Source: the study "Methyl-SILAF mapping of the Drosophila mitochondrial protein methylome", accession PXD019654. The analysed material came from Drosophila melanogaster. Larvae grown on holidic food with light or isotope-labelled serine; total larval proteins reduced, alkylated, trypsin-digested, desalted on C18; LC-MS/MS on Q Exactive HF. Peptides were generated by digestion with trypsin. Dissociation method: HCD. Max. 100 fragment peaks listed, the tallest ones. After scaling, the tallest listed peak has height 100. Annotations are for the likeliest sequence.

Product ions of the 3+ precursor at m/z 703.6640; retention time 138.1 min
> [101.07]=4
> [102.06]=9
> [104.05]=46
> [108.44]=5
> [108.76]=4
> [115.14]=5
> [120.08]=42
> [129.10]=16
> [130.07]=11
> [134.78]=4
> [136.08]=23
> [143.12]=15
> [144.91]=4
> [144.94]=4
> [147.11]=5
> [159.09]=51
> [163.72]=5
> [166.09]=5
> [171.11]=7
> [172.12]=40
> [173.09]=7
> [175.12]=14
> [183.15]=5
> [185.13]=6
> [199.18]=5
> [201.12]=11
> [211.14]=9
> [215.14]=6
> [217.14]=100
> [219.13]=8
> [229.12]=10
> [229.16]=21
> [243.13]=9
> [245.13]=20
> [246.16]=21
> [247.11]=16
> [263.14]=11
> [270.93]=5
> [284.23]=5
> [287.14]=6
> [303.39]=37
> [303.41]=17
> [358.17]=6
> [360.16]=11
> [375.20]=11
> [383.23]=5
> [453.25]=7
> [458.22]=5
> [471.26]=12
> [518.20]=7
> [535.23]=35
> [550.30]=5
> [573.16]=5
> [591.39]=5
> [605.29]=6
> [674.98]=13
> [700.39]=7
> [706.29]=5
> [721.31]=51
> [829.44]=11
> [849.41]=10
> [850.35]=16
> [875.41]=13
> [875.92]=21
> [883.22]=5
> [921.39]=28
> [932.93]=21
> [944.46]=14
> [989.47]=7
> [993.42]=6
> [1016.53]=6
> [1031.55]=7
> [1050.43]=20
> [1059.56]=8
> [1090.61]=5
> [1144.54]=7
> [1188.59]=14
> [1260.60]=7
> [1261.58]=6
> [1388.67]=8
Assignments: 175.12 is y1 +R | 246.16 is y2 +A | 375.20 is y3 +E | 535.23 is y4 +C[Carbamidomethyl] | 721.31 is y5 +W | 850.35 is y6 +E | 921.39 is y7 +A | 1050.43 is y8 +E | 875.41 is y13 2+ | 932.93 is y14 2+ +D | 989.47 is y15 2+ +L | 245.13 is b2 +ML | 360.16 is b3 +D | 849.41 is b6 +WRF | 1059.56 is b8 +PL | 1188.59 is b9 +E | 1388.67 is b11 +AE | 358.17 is y3-NH3 | 518.20 is y4-NH3 | 217.14 is a2 | 1031.55 is a8 | 183.15 is int PL-CO | 201.12 is int LD-CO | 211.14 is int PL | 215.14 is int LE-CO | 229.12 is int LD | 243.13 is int LE | 458.22 is int DWR | 102.06 is imm. E | 104.05 is imm. M | 120.08 is imm. F | 159.09 is imm. W | 875.92 is y13 2+ 13C
Likeliest peptide: MLDWRFPLEAEWC[Carbamidomethyl]EAR
Match probability: 0.99
Close rivals: nothing close
Mods: carbamidomethylation on C13; Explained intensity: 60%; Bonds covered: 12 of 15; Protein match: NADH dehydrogenase [ubiquinone] 1 alpha subcomplex subunit 10, mitochondrial (ND-42, P91929); Measured neutral mass: 2107.970 Da; Order taken from the database: W4-F6, P7-L8